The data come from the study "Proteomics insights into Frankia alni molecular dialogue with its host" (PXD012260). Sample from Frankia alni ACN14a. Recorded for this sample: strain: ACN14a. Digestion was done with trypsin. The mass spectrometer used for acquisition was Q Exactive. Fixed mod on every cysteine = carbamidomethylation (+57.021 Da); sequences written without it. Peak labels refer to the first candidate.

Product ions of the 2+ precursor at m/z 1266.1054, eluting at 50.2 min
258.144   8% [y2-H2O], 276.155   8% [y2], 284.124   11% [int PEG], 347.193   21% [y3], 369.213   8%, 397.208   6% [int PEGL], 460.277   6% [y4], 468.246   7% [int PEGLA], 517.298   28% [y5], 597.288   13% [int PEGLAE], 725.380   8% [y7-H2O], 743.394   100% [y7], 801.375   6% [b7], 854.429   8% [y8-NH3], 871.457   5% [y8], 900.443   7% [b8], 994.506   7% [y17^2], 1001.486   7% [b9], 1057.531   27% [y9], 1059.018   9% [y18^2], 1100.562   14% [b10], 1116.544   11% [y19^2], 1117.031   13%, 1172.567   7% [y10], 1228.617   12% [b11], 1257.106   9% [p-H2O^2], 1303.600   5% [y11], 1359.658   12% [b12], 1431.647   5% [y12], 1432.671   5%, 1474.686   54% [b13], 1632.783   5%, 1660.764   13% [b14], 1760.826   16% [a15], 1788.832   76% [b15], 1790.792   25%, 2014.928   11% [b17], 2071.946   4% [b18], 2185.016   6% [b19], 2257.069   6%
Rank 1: LADDETRVTVQMDWQPEGLAEK [almost certain]
PTMs: none
Chemical formula: C108H171N29O39S
Monoisotopic mass: 2530.2010 Da
Error: -1.9 ppm
Bond coverage: 16 of 21
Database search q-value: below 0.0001
Organism: Frankia alni
Precursor neutral mass: 2530.196 Da
Order not fixed by the main ion series: L1-D3, T6-R7, P16-E17, E21-K22